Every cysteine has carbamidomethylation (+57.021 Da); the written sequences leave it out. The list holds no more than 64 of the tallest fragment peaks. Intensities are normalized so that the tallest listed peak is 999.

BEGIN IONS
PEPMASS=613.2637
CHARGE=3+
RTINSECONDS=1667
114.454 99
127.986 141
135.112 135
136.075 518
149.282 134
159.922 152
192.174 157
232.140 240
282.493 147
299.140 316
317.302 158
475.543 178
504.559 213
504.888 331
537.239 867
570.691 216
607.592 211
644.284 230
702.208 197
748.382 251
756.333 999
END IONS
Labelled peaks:
232.14: y2
537.24: y8^2
644.28: y10^2
475.54: y11^3
756.33: y12^2
504.56: y12^3
299.14: a2
607.59: p-NH3^3
136.08: immonium Y
Possible peptides:
1. YYSHVDYRDYDEGR (confidence 90%)
PTMs: none; Intensity explained: 64%; Bonds covered: 5 of 13; Protein match: Periphilin-1 (PPHLN1, Q8NEY8); Position in protein: 52-65; Residues the ladder does not order: V5-D6, Y7-E12, G13-R14

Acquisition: The specimen is from Homo sapiens. The sample: strain: HAP1; material: cells; genotype: ADO knockout, transfected with JUNB-FLAG plasmid; health: chronic myelogenous leukemia derived cell line; treatment: non-targeting control siRNA; dose: 25 nM siRNA; medium: IMDM; extract: JUNB-FLAG immunoprecipitation (Flag-Trap), Arg-C digest. How were the spectra acquired? On Orbitrap Eclipse, using HCD.